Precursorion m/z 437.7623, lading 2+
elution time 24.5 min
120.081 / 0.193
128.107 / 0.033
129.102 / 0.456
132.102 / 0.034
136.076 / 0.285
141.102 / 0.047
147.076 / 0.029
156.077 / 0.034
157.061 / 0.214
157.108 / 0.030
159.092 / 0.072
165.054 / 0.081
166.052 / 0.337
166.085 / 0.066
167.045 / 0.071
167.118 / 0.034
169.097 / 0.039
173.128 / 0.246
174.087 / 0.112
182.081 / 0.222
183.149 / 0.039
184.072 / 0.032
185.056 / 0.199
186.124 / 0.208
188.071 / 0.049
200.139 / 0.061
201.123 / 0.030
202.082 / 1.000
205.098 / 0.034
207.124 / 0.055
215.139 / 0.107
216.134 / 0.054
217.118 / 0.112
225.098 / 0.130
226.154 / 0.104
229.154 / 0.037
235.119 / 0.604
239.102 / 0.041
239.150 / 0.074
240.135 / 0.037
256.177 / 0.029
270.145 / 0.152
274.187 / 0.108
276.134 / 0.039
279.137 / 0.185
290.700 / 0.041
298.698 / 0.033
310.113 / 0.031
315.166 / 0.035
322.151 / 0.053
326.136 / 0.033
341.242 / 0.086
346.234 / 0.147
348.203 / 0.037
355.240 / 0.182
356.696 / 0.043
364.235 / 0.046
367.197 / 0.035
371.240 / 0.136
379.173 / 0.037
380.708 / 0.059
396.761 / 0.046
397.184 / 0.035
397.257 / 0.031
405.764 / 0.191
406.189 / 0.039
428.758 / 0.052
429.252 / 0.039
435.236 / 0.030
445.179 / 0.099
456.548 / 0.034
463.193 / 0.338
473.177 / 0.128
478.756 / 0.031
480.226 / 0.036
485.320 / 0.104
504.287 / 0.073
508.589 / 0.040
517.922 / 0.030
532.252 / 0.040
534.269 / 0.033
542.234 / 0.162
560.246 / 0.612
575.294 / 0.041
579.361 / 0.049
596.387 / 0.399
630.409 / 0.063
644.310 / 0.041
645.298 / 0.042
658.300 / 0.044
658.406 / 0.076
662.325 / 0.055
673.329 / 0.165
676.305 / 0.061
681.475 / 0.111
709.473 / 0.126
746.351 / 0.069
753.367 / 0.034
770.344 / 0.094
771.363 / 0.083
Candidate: RLTPKLM(ox) [likely, 80%]
Observed mass: 873.510 Da
Assignments:
- 166.052: y1
- 215.139: y2-CH4SO
- 279.137: y2
- 298.698: b5(2+)
- 346.234: b6-H2O(2+)
- 355.240: b6(2+)
- 371.240: b3
- 405.764: prec-CH4SO(2+)
- 428.758: prec-H2O(2+)
- 429.252: prec-NH3(2+)
- 504.287: y4
- 579.361: b5-NH3
- 596.387: b5
- 681.475: a6
- 709.473: b6

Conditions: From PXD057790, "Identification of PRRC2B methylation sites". The biological material was derived from Homo sapiens. Sample details: strain: HEK 293T; extract: chymotrypsin digest. Proteins were subjected to digestion with chymotrypsin. The instrument in this experiment was Q Exactive; ions were fragmented by HCD.